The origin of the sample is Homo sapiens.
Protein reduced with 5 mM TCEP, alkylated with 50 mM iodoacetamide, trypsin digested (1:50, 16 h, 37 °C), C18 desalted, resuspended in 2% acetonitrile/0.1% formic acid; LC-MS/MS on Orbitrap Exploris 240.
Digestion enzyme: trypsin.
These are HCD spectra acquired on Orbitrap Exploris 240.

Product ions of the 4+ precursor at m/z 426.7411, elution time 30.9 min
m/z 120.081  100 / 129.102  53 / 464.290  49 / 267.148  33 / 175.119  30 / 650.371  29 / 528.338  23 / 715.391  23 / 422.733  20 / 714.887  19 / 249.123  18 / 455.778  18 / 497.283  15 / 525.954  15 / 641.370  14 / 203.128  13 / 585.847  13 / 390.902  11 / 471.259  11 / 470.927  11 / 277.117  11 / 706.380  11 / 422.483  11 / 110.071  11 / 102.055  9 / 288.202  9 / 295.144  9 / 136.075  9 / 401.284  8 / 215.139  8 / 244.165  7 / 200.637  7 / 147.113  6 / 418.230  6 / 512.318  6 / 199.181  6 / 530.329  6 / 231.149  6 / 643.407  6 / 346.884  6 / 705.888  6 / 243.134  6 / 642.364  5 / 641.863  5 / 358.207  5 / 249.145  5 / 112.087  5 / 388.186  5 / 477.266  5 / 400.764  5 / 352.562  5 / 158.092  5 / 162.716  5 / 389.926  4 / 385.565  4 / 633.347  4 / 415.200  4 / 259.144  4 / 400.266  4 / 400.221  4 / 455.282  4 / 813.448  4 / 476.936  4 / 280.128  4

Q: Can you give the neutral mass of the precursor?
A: Multiplying (m/z − 1.00728) by 4 gives a neutral mass of 1702.935 Da.

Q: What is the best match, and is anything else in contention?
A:
1. KFEEDKQRIELLR [0.99]

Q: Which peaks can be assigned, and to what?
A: 175.119 y1, 288.202 y2, 401.284 y3, 530.329 y4, 643.407 y5, 400.266 y6^2, 464.290 y7^2, 528.338 y8^2, 352.562 y8^3, 585.847 y9^2, 390.902 y9^3, 650.371 y10^2, 714.887 y11^2, 476.936 y11^3, 525.954 y12^3, 158.092 y1-17, 512.318 y4-18, 455.282 y7-18^2, 455.778 y7-17^2, 641.370 y10-18^2, 641.863 y10-17^2, 705.888 y11-18^2, 706.380 y11-17^2, 259.144 b2-17, 388.186 b3-17, 422.483 prec-17^4, 215.139 internal IE-28, 243.134 internal IE, 249.123 internal FE-28, 277.117 internal FE, 102.055 Imm-E, 112.087 Imm-R-17, 120.081 Imm-F, 422.733 prec-17^4+i, 477.266 y11^3+i, 642.364 y10-17^2+i, 715.391 y11^2+i

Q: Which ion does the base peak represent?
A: Peak m/z 120.081 -> Imm-F: the immonium ion of phenylalanine.

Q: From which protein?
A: Ribosomal RNA-processing protein 7 homolog A (RRP7A, Q9Y3A4), residues 260 to 272; it is shared, with other genes numbering 1.

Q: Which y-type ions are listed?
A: y1, y2, y3, y4, y5, y6, y7, y8, y9, y10, y11 and y12.

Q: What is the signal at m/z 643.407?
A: Assignment for m/z 643.407: y5, i.e. the last 5 residues (IELLR), charge 1+.